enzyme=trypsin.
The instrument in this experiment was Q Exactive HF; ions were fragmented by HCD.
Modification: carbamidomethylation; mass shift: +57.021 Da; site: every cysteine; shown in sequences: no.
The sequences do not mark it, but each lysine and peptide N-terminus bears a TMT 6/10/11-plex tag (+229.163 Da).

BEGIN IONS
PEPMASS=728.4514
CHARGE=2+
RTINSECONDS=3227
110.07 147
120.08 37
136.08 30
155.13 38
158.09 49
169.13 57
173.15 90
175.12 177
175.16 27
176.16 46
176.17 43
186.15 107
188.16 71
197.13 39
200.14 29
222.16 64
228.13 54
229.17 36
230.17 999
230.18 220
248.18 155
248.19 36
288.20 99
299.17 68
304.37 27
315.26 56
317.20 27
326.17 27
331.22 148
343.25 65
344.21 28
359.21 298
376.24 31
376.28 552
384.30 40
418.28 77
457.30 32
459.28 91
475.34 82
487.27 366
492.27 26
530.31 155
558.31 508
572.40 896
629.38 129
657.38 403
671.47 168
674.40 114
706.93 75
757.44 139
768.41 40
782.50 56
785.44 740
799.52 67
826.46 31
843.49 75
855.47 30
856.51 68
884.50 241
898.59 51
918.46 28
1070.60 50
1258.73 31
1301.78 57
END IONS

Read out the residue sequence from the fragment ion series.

Precursor neutral mass is 1454.888 Da (m/z 728.4514, charge state 2+).

From the C-terminus, the y series, with water plus one proton (19.018) as its origin:
y1 376.28: +357.26 = K(+229.16)
y2 475.34: +99.06 = V
y3 572.40: +97.06 = P
y4 671.47: +99.07 = V
y5 799.52: +128.05 = Q
y6 898.59: +99.07 = V
How far from the last y ion to MH+? 557.31 = unidentified residues

Reading from the N-terminal end, the b series starts at a proton (1.007):
b1 359.21: +358.20 = E with the terminal +229.16
b2 487.27: +128.06 = Q
b3 558.31: +71.04 = A
b4 657.38: +99.07 = V
b5 785.44: +128.06 = Q
b6 884.50: +99.06 = V
Final b -> MH+ less water: 553.38 = unidentified residues

The match is the peptide EQAVQVPVK. Its calculated mass is 1454.886 Da.

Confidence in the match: 0.99
Assignments:
376.28: y1
475.34: y2
572.40: y3
671.47: y4
799.52: y5
898.59: y6
359.21: b1
487.27: b2
558.31: b3
657.38: b4
785.44: b5
884.50: b6
782.50: y5-NH3
768.41: b5-NH3
331.22: a1
459.28: a2
530.31: a3
629.38: a4
757.44: a5
856.51: a6
169.13: int. VP-CO
197.13: int. VP
200.14: int. VQ-CO
228.13: int. VQ
299.17: int. QAV
230.17: whole tag